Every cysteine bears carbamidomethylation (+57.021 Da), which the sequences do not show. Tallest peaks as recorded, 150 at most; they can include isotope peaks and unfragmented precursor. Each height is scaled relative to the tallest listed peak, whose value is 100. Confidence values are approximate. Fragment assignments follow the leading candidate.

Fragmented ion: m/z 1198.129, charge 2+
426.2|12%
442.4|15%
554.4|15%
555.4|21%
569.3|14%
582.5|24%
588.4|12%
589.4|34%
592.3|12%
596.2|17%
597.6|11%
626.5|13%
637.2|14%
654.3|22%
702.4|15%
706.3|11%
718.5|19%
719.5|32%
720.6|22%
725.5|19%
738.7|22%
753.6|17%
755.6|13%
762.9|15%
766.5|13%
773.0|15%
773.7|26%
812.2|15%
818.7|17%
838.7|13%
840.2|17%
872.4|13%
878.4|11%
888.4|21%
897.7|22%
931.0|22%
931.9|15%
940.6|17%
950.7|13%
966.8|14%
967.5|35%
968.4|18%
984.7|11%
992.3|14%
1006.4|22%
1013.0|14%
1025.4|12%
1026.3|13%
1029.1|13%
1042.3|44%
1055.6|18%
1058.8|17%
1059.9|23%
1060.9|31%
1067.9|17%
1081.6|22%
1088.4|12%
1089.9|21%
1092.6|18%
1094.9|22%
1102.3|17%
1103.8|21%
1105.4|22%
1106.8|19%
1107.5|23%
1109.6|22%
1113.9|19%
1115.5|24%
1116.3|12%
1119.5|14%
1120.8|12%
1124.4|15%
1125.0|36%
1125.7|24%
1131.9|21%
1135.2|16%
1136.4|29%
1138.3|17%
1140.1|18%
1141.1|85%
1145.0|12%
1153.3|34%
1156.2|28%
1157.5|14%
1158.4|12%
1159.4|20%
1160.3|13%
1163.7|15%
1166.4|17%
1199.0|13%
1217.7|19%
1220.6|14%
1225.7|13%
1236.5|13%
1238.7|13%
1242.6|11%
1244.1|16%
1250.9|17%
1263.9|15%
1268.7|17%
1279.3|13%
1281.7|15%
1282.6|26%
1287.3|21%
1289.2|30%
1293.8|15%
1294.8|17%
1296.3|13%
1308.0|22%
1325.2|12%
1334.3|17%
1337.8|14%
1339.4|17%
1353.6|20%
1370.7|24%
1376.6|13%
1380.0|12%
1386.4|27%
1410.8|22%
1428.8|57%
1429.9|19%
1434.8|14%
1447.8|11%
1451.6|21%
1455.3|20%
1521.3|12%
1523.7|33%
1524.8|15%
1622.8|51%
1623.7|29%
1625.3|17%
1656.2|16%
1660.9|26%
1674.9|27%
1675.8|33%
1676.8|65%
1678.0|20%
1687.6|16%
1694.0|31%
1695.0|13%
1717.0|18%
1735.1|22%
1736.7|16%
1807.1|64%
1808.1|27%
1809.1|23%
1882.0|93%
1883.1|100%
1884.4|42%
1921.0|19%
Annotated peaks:
589.4 y5
702.4 y6
872.4 y8
967.5 b9
968.4 b9 isotope
1141.1 y20(2+)
1242.6 y11
1282.6 b11
1410.8 b12 or y12-H2O
1428.8 y12
1429.9 y12 isotope
1523.7 b13
1524.8 b13 isotope
1622.8 b14
1623.7 b14 isotope
1675.8 b15-H2O
1676.8 b15-NH3
1678.0 b15-NH3 isotope
1694.0 b15
1695.0 b15 isotope
1807.1 b16
1808.1 b16 isotope
1882.0 y16
1883.1 y16 isotope
Possible peptides:
1) DAAQKPEQVWEQIVAILEKAE (99%)
Monoisotopic mass: 2394.2431 Da | Matched intensity: 29% | Backbone bonds with an ion: 9 of 20 | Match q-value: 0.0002

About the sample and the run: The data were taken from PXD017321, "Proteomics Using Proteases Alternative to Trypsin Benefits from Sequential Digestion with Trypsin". Sample from Schizosaccharomyces pombe OY26. Sample conditions: strain: oy26; material: whole cell lysate; extract: in-gel digest with AspN. Cleavage enzyme: Asp-N. Recorded with CID fragmentation (instrument: LTQ Orbitrap Elite). Fragment tolerance: 0.5 m/z.